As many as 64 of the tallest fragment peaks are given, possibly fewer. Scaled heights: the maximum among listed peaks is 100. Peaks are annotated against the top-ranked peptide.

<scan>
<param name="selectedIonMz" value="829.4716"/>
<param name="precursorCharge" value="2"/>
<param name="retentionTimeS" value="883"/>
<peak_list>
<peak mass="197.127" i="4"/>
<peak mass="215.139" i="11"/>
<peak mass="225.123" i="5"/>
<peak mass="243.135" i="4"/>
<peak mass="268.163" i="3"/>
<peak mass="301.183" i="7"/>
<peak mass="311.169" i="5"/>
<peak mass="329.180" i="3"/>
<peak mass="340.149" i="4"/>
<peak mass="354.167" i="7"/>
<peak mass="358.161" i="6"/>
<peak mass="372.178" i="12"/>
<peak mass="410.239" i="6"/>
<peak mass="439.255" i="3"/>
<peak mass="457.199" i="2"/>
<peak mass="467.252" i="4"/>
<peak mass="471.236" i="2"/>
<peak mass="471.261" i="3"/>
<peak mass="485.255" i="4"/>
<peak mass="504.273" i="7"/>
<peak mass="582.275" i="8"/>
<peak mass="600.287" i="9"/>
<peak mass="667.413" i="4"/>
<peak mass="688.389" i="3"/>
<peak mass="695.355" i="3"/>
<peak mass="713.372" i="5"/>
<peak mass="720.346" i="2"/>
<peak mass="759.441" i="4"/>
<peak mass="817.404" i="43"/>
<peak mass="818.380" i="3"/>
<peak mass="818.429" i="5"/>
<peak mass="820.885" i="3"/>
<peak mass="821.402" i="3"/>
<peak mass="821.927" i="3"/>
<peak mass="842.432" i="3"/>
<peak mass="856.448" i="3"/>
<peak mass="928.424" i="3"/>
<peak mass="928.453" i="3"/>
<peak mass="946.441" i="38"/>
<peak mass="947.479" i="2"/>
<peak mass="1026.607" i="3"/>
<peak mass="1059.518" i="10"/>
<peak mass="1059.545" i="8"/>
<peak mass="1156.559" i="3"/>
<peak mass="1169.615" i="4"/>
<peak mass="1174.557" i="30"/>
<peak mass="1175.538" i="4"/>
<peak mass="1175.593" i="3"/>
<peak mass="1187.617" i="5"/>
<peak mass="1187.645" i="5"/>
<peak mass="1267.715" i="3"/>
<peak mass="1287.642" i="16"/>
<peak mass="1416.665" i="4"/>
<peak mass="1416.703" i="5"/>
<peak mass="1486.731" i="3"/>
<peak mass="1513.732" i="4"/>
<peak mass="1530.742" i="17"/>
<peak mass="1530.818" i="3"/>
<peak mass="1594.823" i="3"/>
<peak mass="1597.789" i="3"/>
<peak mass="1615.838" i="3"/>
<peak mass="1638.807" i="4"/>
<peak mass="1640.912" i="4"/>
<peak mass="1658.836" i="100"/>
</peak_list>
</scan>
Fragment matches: 301.183 (y3 +PGK), 667.413 (y7), 1267.715 (y13), 821.402 (b7), 1187.617 (b11), 1169.615 (b11-H2O)
Top hit: QYVELTSAVPVAVPGK
Estimated probability: 0.90
Modifications: none
Elemental formula: C76H124N18O23
Calculated monoisotopic mass: 1656.9087 Da
Bond coverage: 5 of 15
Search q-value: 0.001
Taxon: Pseudomonas syringae

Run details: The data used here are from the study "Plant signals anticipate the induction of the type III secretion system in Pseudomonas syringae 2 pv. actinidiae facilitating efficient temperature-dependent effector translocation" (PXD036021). The sample is from Pseudomonas syringae. Sample details: material: culture supernatant (secretome); medium: hrp-inducing minimal medium (HIM). Proteins were subjected to digestion with trypsin. Spectra from TripleTOF 5600.